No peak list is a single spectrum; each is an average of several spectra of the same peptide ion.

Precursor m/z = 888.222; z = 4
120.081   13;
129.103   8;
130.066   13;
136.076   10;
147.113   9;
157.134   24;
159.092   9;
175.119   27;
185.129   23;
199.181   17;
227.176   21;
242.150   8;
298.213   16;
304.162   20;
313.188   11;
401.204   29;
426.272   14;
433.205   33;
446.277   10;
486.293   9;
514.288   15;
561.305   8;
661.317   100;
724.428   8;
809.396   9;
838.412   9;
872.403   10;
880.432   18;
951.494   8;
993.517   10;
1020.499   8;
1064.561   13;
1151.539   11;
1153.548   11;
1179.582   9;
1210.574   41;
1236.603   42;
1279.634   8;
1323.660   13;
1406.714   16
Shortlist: {"AITDLPLPQPVVNNPSVMINLIGSDLNYDWLK": "90%"}
Mods: none; Calculated mass: 3548.8589 Da; Cleavages seen: 12 of 31; Order not shown by the fragments: A1-I2, T3-D4, P6-L7, P8-L21, S24-D25, N27-Y28, W30-L31
Fragment assignments:
y_1+ +K 147.113
y_3+ +WL 446.277
y_4+ +D 561.305
y_6+ +NY 838.412
y_7+ +L 951.494
y_9+ +SD 1153.548
y_10+ +G 1210.574
y_11+ +I 1323.660
b_2+ +AI 185.129
b_4+ +TD 401.204
b_5+ +L 514.288
b_7+ +PL 724.428
y_1-H2O+ 129.103
a_2+ 157.134
a_5+ 486.293
int VVN 313.188
Imm-Y 136.076
Imm-W 159.092

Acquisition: Sample: Escherichia coli. Fragmented using HCD.